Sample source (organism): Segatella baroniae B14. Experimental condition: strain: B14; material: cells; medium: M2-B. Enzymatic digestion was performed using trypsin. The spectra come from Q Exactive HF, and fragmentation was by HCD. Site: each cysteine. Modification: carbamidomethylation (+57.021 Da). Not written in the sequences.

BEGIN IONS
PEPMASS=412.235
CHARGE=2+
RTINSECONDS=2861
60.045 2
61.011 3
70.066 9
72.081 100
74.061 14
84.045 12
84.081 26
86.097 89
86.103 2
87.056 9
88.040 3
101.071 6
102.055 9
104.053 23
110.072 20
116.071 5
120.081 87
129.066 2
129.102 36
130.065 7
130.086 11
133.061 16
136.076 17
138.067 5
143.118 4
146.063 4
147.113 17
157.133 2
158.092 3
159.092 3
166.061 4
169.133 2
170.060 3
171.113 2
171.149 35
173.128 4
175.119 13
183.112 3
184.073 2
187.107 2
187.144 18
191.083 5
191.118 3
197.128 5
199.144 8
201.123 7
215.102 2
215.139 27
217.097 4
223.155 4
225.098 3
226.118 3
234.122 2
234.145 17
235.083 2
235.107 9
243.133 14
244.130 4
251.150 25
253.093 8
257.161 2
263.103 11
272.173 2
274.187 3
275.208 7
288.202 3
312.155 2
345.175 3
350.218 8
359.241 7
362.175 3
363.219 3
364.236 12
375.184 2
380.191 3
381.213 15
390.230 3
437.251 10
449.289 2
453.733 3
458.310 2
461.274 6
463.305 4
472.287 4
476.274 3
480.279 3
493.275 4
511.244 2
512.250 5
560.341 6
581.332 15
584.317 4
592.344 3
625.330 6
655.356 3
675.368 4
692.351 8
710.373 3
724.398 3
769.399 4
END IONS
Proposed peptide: LETVFSK
Confidence in the match: 0.90
Modifications: none
Elemental formula: C38H62N8O12
Theoretical neutral mass: 822.4487 Da
Explained intensity: 54%
Bond coverage: 6 of 6
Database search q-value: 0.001
Source protein: Penicillin-binding protein 1 (ponA_2, D8DWV5)
Protein positions: 195-201
Organism: Segatella baroniae
Measured neutral mass: 822.455 Da
Order taken from the database: none
Labelled peaks:
| m/z | ion |
|---|---|
| 60.045 | imm. S |
| 72.081 | imm. V |
| 74.061 | imm. T |
| 84.045 | imm. E-18 |
| 84.081 | imm. K-17 |
| 86.097 | imm. L/I |
| 102.055 | imm. E |
| 120.081 | imm. F |
| 129.102 | y1-18 |
| 130.086 | y1-17 |
| 147.113 | y1 |
| 173.128 | internal TV-28 |
| 183.112 | internal TV-18 |
| 201.123 | internal TV |
| 215.139 | a2 |
| 217.097 | internal FS-18 |
| 234.145 | y2 |
| 235.107 | internal FS |
| 243.133 | b2 |
| 381.213 | y3 |
| 480.279 | y4 |
| 581.332 | y5 |
| 692.351 | y6-18 |
| 710.373 | y6 |